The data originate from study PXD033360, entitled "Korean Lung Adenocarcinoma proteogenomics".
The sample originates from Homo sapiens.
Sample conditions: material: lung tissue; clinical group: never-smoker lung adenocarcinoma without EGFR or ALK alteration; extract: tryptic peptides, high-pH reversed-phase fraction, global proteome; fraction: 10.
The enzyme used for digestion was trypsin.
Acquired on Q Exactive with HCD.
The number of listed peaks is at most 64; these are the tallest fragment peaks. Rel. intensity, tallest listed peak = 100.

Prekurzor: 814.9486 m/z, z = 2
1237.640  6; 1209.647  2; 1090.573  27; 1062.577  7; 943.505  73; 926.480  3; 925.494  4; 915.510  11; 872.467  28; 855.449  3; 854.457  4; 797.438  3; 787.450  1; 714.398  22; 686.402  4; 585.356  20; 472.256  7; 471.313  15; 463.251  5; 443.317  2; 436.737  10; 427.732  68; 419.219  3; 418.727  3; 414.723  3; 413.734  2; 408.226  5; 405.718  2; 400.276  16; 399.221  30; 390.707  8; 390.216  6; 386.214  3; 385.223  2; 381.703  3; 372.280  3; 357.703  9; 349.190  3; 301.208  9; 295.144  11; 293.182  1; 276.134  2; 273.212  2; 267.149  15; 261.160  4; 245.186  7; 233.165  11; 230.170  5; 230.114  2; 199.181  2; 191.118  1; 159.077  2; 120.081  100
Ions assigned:
m/z 245.19: y2 +LI
m/z 301.21: b1 +[TMT6plex]-A
m/z 400.28: b2 +V
m/z 471.31: b3 +A
m/z 585.36: b4 +N
m/z 714.40: b5 +E
m/z 872.47: b7 +TG
m/z 943.51: b8 +A
m/z 1090.57: b9 +F
m/z 1237.64: b10 +F
m/z 797.44: b6-H2O
m/z 854.46: b7-H2O
m/z 925.49: b8-H2O
m/z 926.48: b8-NH3
m/z 273.21: a1
m/z 372.28: a2
m/z 443.32: a3
m/z 686.40: a5
m/z 915.51: a8
m/z 1062.58: a9
m/z 1209.65: a10
m/z 159.08: internal TG
m/z 230.11: internal TGA
m/z 233.17: internal FL-CO
m/z 261.16: internal FL
m/z 267.15: internal FF-CO
m/z 276.13: internal GAF
m/z 295.14: internal FF
m/z 408.23: internal FFL
m/z 120.08: imm(F)
m/z 230.17: cleaved tag
Putative peptide: [TMT6plex]-AVANETGAFFFLI
Reliability: 99%
Alternatives: n/a
Mods: a TMT 6/10/11-plex tag on the N-terminus | Molecular formula: C76[13C]4H118N15[15N]O20 | Calculated mass: 1627.8813 Da | Error: +0.8 ppm | Explained intensity: 71% | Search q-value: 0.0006